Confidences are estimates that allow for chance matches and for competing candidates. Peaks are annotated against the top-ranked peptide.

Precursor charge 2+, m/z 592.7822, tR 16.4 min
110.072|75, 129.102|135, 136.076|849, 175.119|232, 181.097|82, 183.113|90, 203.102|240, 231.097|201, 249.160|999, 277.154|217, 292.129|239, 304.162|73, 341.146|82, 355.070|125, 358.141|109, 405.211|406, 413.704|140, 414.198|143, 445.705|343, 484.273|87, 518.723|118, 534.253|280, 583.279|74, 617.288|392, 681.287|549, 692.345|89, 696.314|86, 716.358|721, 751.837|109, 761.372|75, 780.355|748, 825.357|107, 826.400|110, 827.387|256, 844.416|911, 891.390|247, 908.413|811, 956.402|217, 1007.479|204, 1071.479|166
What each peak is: 175.119 = y1; 304.162 = y2; 534.253 = y4; 681.287 = y5; 341.146 = y5²⁺; 908.413 = y7; 1071.479 = y8; 277.154 = b2; 405.211 = b3; 780.355 = b6; 617.288 = y5-CH4SO; 716.358 = y6-CH4SO; 844.416 = y7-CH4SO; 891.390 = y7-NH3; 445.705 = y7-H2O²⁺; 1007.479 = y8-CH4SO; 249.160 = a2; 203.102 = internal-ET-CO; 231.097 = internal-ET; 292.129 = internal-YQ; 136.076 = immonium Y
Possible identities:
1. LYQVM[+15.9949]ETER [0.99]
Modifications: oxidation on M5
Molecular formula: C50H81N13O18S
Theoretical neutral mass: 1183.5543 Da
Taxon: Mus musculus
Order taken from the database: none

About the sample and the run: Material from Mus musculus was analysed. Digestion: trypsin. These are HCD spectra acquired on Orbitrap Fusion Lumos.